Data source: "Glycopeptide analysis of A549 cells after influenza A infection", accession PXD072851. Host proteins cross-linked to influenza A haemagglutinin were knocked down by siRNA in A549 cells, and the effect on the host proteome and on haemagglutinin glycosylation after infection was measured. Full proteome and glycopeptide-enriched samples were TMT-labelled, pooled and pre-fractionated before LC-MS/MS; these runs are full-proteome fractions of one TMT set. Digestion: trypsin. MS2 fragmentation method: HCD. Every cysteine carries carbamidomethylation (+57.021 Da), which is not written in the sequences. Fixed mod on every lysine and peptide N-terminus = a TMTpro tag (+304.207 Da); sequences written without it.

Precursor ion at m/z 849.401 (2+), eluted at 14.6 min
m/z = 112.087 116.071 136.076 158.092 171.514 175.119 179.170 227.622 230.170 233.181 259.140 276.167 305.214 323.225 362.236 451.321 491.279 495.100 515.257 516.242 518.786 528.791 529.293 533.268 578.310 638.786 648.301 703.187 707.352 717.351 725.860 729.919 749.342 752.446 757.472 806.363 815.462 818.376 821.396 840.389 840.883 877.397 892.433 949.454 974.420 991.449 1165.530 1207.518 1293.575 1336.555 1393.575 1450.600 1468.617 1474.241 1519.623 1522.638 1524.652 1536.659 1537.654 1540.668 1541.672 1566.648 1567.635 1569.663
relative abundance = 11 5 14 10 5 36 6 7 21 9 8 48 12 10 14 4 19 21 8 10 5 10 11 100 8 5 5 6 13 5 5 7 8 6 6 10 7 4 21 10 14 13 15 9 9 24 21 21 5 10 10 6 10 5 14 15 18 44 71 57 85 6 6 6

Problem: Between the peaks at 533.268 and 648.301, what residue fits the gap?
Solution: That is a gap of 115.033, so it matches asparagine (N) with deamidation (residue mass 115.027).

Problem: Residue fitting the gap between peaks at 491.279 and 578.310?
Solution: The observed gap, 87.031, agrees with the residue mass of serine (S), 87.032.

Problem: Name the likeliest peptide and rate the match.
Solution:
#1 GESENAGTN[Deamidated]QETR [near certain]

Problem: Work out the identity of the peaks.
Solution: 175.119 is y1, 276.167 is y2, 533.268 is y4, 648.301 is y5, 749.342 is y6, 806.363 is y7, 877.397 is y8, 991.449 is y9, 1207.518 is y11, 1336.555 is y12, 362.236 is b1, 491.279 is b2, 578.310 is b3, 707.352 is b4, 821.396 is b5, 892.433 is b6, 949.454 is b7, 1165.530 is b9, 158.092 is y1-NH3, 259.140 is y2-NH3, 515.257 is y4-H2O, 516.242 is y4-NH3, 974.420 is y9-NH3, 840.389 is precursor-H2O(2+), 840.883 is precursor-NH3(2+), 112.087 is imm R-NH3, 305.214 is tag ion

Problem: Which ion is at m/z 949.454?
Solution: The signal at m/z 949.454 corresponds to b7, namely the first 7 residues (GESENAG), charge 1+.

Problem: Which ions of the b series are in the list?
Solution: b1, b2, b3, b4, b5, b6, b7 and b9.

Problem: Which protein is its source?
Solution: Serine/arginine-rich splicing factor 4 (SRSF4, Q08170, Homo sapiens), residues 429 to 441.